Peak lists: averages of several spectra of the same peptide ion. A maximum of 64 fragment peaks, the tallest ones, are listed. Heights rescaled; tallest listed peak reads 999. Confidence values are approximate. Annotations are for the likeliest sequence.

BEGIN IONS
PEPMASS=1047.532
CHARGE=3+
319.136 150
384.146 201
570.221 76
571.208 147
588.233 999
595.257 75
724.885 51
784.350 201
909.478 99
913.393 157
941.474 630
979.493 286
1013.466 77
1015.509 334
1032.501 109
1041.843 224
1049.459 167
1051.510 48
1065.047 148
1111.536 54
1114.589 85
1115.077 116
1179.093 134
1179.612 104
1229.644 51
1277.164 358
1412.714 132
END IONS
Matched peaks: [(909.478, "y19^2"), (1015.509, "y21^2"), (1065.047, "y22^2"), (1114.589, "y23^2"), (1179.093, "y24^2"), (1277.164, "y26^2"), (941.474, "y29^3"), (979.493, "y30^3"), (319.136, "b3"), (588.233, "b6"), (784.350, "b8"), (913.393, "b9"), (1111.536, "b11"), (570.221, "b6-H2O"), (571.208, "b6-NH3"), (1041.843, "precursor-NH3^3"), (384.146, "int NPGD"), (595.257, "int PGDPVE"), (1115.077, "y23^2+i"), (1179.612, "y24^2+i")]
Sequence: GFNPGDPVEVVPDEAGLHGAHFAAVVVGPSAK
Estimated probability: 0.60

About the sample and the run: Derived from Zea mays. Fragmented by CID.